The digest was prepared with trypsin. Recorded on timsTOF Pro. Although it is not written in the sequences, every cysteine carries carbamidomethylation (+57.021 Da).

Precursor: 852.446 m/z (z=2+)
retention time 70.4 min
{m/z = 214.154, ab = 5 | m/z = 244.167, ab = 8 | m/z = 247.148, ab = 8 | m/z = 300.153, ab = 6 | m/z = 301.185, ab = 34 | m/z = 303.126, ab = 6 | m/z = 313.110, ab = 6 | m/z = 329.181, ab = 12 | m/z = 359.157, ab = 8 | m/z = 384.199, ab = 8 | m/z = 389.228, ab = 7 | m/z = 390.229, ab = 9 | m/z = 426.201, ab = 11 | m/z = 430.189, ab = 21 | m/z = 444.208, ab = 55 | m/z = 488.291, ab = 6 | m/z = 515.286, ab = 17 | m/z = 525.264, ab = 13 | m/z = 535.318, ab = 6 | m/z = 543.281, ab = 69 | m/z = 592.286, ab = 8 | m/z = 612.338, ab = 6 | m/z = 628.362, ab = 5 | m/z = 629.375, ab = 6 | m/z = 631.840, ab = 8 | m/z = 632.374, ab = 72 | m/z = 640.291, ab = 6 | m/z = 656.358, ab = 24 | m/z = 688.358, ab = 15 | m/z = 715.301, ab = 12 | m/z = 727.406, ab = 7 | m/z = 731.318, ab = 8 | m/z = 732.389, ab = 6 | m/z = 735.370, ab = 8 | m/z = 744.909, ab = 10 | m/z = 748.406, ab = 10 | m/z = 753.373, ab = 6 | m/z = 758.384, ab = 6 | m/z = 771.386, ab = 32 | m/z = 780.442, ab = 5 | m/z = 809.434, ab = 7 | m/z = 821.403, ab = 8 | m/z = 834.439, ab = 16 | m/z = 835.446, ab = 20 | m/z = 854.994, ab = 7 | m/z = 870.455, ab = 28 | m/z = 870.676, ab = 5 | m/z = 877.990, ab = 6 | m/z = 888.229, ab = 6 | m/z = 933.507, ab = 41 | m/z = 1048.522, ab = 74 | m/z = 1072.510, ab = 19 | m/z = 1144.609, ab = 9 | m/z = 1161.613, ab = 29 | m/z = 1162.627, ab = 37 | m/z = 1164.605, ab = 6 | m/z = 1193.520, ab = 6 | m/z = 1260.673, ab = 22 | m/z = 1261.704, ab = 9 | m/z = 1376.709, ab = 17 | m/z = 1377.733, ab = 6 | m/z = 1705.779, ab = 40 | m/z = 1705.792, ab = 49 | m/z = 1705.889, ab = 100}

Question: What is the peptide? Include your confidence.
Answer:
* SGAIDVIDVSDPYKPK: firm, 99%

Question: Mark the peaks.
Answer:
ion	m/z
y9	1048.522
y5	632.374
b6	543.281
b5	444.208
y8	933.507
a4	301.185
b8	771.386
y10	1161.613
b9	870.455
b7	656.358
y11	1260.673
b11	1072.510
y7	834.439
y12²⁺	688.358
b6-H2O	525.264
b4	329.181
b5-H2O	426.201
y13²⁺	744.909
y2	244.167
internal AID	300.153
y4	535.318
b8-H2O	753.373
a7	628.362

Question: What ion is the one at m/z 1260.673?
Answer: m/z 1260.673: y11, the last 11 residues (VIDVSDPYKPK), charge 1+.